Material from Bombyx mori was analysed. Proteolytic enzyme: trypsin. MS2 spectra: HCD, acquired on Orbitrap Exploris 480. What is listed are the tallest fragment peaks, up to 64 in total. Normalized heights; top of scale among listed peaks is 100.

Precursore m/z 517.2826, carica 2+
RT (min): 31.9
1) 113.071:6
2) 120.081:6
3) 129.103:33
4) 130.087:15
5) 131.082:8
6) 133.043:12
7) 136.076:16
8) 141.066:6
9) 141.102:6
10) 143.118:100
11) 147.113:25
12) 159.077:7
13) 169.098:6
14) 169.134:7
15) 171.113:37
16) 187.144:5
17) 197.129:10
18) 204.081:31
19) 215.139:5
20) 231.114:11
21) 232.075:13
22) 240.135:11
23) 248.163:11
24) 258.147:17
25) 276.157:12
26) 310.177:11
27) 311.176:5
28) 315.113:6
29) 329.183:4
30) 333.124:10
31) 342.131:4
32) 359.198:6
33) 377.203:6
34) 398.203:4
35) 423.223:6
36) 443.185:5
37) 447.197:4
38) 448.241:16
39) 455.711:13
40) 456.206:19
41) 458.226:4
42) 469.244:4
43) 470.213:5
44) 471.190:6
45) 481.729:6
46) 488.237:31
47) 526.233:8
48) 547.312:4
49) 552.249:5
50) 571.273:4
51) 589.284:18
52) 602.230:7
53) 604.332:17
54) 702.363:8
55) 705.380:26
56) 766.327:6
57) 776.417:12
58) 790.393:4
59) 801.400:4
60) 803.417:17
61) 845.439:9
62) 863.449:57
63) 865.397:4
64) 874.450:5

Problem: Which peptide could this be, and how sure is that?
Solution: AVSATGVAETK, probability 0.99

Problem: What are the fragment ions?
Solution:
- 147.113: y1
- 248.163: y2
- 377.203: y3
- 448.241: y4
- 547.312: y5
- 604.332: y6
- 705.380: y7
- 776.417: y8
- 863.449: y9
- 171.113: b2
- 258.147: b3
- 329.183: b4
- 129.103: y1-18
- 130.087: y1-17
- 845.439: y9-18
- 423.223: y9-18^2+
- 240.135: b3-18
- 311.176: b4-18
- 469.244: b6-18
- 143.118: a2
- 131.082: internal-SA-28
- 141.066: internal-SA-18
- 159.077: internal-SA
Probably co-isolated: C[+57.0215]ATITPDEK [z=2] - b2 232.075, y2 276.157, b3 333.124, y4 488.237, y5 589.284, y7 803.417, y8 874.450